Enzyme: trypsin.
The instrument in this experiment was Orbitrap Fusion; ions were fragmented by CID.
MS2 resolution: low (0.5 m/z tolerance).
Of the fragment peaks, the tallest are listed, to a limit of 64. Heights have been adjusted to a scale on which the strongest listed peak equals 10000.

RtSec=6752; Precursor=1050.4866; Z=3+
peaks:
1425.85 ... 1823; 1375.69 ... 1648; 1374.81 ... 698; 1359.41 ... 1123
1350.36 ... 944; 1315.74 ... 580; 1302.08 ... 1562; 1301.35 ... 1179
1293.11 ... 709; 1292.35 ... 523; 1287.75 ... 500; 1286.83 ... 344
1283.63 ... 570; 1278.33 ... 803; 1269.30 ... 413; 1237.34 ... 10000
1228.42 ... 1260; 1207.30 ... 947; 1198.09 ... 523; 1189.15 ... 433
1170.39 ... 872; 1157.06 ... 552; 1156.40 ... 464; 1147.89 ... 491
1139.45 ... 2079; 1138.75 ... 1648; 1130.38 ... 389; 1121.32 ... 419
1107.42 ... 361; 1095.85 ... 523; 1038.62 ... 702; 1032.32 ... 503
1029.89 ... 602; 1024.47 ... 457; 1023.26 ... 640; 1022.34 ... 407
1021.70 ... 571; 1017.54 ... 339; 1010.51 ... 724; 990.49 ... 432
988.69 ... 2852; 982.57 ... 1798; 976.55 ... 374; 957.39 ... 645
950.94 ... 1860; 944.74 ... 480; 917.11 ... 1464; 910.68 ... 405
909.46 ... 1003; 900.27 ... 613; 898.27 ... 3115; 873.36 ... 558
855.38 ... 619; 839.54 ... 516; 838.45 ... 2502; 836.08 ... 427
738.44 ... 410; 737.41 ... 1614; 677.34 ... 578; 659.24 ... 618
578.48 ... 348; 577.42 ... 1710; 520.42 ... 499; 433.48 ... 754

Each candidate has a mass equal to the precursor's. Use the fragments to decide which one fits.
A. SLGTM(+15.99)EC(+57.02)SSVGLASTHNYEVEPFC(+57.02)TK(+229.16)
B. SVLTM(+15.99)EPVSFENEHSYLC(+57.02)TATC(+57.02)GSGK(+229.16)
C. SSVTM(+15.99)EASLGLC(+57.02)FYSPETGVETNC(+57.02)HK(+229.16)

Answer: B
Matched ions (b and y): 1 for A, 30 for B and 2 for C.

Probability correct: 99%
Peak assignments: [(1237.34, "y20++"), (988.69, "y24+++"), (838.45, "y6"), (1139.45, "y18++"), (950.94, "y23+++"), (1425.85, "y23++"), (577.42, "y4"), (737.41, "y5"), (1302.08, "y21++"), (917.11, "y22+++"), (1359.41, "b24++"), (909.46, "y7"), (1207.30, "b21++"), (1350.36, "b24-H2O++"), (1278.33, "b22-H2O++"), (1010.51, "y8"), (957.39, "y15++"), (855.38, "b8-H2O"), (659.24, "b6-H2O"), (1315.74, "b23++"), (677.34, "b6"), (1283.63, "y10"), (873.36, "b8"), (839.54, "y6 M+1"), (520.42, "y3"), (990.49, "b17++"), (836.08, "y13++"), (738.44, "y5 M+1"), (1107.42, "b10"), (578.48, "y4 M+1")]